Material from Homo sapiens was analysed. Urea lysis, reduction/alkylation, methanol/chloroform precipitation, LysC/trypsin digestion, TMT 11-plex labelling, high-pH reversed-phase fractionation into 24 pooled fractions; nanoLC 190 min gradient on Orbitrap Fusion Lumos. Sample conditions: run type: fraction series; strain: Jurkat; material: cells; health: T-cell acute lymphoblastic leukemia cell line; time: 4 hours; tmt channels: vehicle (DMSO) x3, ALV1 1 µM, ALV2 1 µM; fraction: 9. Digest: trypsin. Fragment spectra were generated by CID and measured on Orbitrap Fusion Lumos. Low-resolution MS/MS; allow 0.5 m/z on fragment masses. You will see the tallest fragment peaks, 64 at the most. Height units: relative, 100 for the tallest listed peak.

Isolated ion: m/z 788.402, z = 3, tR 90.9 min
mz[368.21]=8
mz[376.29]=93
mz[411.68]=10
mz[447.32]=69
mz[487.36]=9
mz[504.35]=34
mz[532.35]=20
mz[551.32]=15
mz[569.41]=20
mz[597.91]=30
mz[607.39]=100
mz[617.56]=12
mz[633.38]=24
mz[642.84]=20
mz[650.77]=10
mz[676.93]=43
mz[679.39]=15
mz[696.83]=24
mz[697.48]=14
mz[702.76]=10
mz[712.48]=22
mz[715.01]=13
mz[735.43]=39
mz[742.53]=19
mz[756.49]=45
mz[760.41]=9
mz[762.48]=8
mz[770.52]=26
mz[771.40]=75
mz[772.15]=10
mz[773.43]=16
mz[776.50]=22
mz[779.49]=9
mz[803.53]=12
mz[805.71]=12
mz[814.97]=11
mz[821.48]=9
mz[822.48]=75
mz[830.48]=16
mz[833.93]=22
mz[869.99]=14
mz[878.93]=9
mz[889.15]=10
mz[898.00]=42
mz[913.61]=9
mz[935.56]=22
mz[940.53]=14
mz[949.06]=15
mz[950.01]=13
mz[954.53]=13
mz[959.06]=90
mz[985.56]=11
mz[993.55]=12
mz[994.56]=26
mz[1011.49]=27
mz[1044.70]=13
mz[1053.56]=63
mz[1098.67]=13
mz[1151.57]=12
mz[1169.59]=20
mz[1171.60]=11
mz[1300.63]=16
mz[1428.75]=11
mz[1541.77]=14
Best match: ASVPTIQDQASAMQLSQC(cam)AK(tmt) 99%
Modified residues: carbamidomethylation on C18 and a TMT 6/10/11-plex tag on K20; Theoretical neutral mass: 2362.1824 Da; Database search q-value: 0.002; Order taken from the database: A1-V3, P4-T5
Peak identities: 368.21 = y_4^2+, 376.29 = y_1, 447.32 = y_2, 532.35 = y_7^2+, 551.32 = b_6-H2O, 569.41 = b_6, 597.91 = y_8^2+, 607.39 = y_3, 633.38 = y_9^2+, 650.77 = b_13^2+, 676.93 = y_10^2+, 679.39 = b_7-H2O, 697.48 = b_7, 712.48 = y_11^2+, 715.01 = b_14^2+, 735.43 = y_4, 762.48 = b_15-H2O^2+, 771.40 = b_15^2+, 776.50 = y_12^2+, 814.97 = b_16^2+, 822.48 = y_5, 833.93 = y_13^2+, 869.99 = b_17-H2O^2+, 878.93 = b_17^2+, 889.15 = y_14-H2O^2+, 898.00 = y_14^2+, 935.56 = y_6, 940.53 = b_9, 954.53 = y_15^2+, 959.06 = b_18^2+, 985.56 = b_19-H2O^2+, 993.55 = b_10-H2O, 994.56 = b_19^2+, 1011.49 = b_10, 1044.70 = y_17-H2O^2+, 1053.56 = y_17^2+, 1098.67 = b_11, 1151.57 = b_12-H2O, 1169.59 = b_12, 1300.63 = b_13, 1428.75 = b_14, 1541.77 = b_15